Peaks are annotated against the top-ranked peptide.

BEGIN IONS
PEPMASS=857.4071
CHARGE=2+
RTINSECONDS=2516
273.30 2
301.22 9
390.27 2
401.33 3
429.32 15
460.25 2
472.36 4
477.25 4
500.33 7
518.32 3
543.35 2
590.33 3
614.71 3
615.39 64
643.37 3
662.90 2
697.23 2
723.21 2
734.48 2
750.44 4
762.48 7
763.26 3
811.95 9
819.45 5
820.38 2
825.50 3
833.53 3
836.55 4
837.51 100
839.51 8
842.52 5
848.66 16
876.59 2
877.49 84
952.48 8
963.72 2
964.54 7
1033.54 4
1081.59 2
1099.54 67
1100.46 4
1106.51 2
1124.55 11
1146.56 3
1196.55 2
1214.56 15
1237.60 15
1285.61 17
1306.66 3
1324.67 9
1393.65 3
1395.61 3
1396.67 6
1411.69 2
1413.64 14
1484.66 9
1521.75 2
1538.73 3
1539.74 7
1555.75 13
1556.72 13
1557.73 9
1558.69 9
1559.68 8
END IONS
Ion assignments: a_1 (273.30) | b_1 (301.22) | y_3 (390.27) | a_2 (401.33) | b_2 (429.32) | y_4-17 (460.25) | a_3 (472.36) | y_4 (477.25) | b_3 (500.33) | y_5 (590.33) | b_4 (615.39) | y_11^2+ (643.37) | a_5 (734.48) | y_6 (750.44) | b_5 (762.48) | y_7-18 (819.45) | y_7 (837.51) | precursor-18^2+ (848.66) | b_6 (877.49) | y_8 (952.48) | b_7 (964.54) | y_9-18 (1081.59) | y_9 (1099.54) | y_9 13C (1100.46) | b_8-18 (1106.51) | b_8 (1124.55) | y_10-18 (1196.55) | y_10 (1214.56) | b_9 (1237.60) | y_11 (1285.61) | b_10-18 (1306.66) | b_10 (1324.67) | b_11-18 (1393.65) | y_12-18 (1395.61) | y_12-17 (1396.67) | b_11 (1411.69) | y_12 (1413.64) | b_12-18 (1521.75) | b_12 (1539.74)
Peptide call: [+229.1629]-AQADFDSC[+57.0215]ISSQR (99%)
Modifications: a TMT 6/10/11-plex tag on the N-terminus and carbamidomethylation on C8 | Monoisotopic mass: 1712.7991 Da | Explained intensity: 81% | Bonds covered: 12 of 12 | Precursor neutral mass: 1712.800 Da | Order not fixed by the main ion series: none

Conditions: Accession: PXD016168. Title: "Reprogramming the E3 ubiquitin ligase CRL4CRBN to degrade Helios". The sample material stems from Homo sapiens. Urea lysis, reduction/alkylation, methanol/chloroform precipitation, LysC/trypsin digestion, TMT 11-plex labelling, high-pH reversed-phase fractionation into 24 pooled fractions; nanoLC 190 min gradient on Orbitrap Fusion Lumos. Sample details: run type: fraction series; strain: Jurkat; material: cells; health: T-cell acute lymphoblastic leukemia cell line; time: 4 hours; tmt channels: vehicle (DMSO) x3, ALV1 1 µM, ALV2 1 µM; fraction: 24. Proteins were cut into peptides with trypsin. The instrument was Orbitrap Fusion Lumos, and the fragmentation method was CID. The fragment scans are low resolution (about ±0.5 m/z).